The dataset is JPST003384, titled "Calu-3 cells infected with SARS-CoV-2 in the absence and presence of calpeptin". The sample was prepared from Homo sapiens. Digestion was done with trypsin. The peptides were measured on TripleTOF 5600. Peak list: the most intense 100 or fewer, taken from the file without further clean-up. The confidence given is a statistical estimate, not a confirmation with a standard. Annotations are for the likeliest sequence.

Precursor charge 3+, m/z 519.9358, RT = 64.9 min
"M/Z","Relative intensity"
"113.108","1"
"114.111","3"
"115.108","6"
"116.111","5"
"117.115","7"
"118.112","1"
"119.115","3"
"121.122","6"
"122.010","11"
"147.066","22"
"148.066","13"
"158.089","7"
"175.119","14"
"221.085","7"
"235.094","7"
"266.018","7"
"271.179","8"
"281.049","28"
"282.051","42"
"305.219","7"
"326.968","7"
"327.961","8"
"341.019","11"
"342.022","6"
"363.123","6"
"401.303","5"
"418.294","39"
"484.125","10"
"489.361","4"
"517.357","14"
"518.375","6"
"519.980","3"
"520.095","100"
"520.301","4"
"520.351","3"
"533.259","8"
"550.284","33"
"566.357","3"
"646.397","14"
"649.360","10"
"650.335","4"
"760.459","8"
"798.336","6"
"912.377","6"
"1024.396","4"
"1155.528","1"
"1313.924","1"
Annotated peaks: 113.108 reporter, 114.111 reporter, 115.108 reporter, 116.111 reporter, 117.115 reporter, 118.112 reporter, 119.115 reporter, 121.122 reporter, 158.089 y1-NH3, 175.119 y1, 271.179 y2-NH3, 418.294 b1, 489.361 a2, 517.357 b2, 533.259 y4-NH3, 550.284 y4, 646.397 b3, 649.360 y5, 760.459 b4, 798.336 y6, 912.377 y7, 1024.396 y8-NH3
Peptide call: [+304.2054]-LVENC[+45.9877]VC[+45.9877]LLR
Confidence: firm, 99%
Mods: an iTRAQ 8-plex tag on the N-terminus, methylthio (MMTS) blocking on C5 and methylthio (MMTS) blocking on C7; Calculated mass: 1556.7854 Da; Matched intensity: 39%; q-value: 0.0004; Protein match: Catenin delta-1 (CTNND1, O60716); Protein's organism: Homo sapiens; Observed mass: 1556.786 Da; Residues the ladder does not order: C7-L9